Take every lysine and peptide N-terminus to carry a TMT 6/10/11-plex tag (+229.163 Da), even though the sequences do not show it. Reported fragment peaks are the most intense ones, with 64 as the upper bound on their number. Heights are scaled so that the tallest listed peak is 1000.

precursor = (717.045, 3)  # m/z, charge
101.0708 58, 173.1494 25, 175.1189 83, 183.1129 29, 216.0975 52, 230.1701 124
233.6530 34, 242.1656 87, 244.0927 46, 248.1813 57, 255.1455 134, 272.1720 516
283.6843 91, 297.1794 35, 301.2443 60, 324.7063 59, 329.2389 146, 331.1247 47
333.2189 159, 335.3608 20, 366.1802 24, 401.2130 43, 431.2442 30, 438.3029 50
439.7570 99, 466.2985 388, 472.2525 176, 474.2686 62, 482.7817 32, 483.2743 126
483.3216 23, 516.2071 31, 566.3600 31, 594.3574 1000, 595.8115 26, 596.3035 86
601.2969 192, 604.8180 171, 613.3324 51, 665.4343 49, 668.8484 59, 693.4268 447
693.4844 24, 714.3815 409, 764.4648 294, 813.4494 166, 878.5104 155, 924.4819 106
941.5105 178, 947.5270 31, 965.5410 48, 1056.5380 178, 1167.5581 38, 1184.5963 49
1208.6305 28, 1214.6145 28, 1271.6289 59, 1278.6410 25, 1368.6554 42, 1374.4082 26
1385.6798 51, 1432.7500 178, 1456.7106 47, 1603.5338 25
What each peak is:
mz,ion
101.0708,imm Q
175.1189,y1+
216.0975,internal SQ
230.1701,tag ion
233.6530,b2++
244.0927,internal QD
255.1455,y2-NH3+
272.1720,y2+
301.2443,a1+
329.2389,b1+
331.1247,internal SQD
401.2130,y3+
431.2442,b6-NH3++
438.3029,a2+
439.7570,b6++
466.2985,b2+
472.2525,y4+
474.2686,b7-H2O++
483.2743,b7++
566.3600,a3+
594.3574,b3+
595.8115,b9-H2O++
596.3035,b9-NH3++
601.2969,y5+
604.8180,b9++
665.4343,a4+
668.8484,b10++
693.4268,b4+
714.3815,y6+
764.4648,b5+
813.4494,y7+
878.5104,b6+
924.4819,y8-NH3+
941.5105,y8+
947.5270,b7-H2O+
965.5410,b7+
1056.5380,y9+
1167.5581,y10-NH3+
1184.5963,y10+
1208.6305,b9+
1271.6289,y11+
1368.6554,y12-NH3+
1385.6798,y12+
1456.7106,y13+
Peptide: VHQVANSQDQVLEAEPR
Estimated confidence: 99%
Not ruled out: nothing close
Modified residues: only the fixed ones | Monoisotopic mass: 2148.1126 Da | Cleavages seen: 16 of 16 | Protein's organism: Canis lupus | Neutral mass: 2148.113 Da | Order not shown by the fragments: none

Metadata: Origin (species): Canis lupus familiaris. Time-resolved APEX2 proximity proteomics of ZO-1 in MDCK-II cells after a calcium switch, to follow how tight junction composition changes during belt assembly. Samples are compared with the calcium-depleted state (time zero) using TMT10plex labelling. Sample details: strain: MDCK-II. The digest was prepared with trypsin. MS/MS acquired on Orbitrap Fusion Lumos.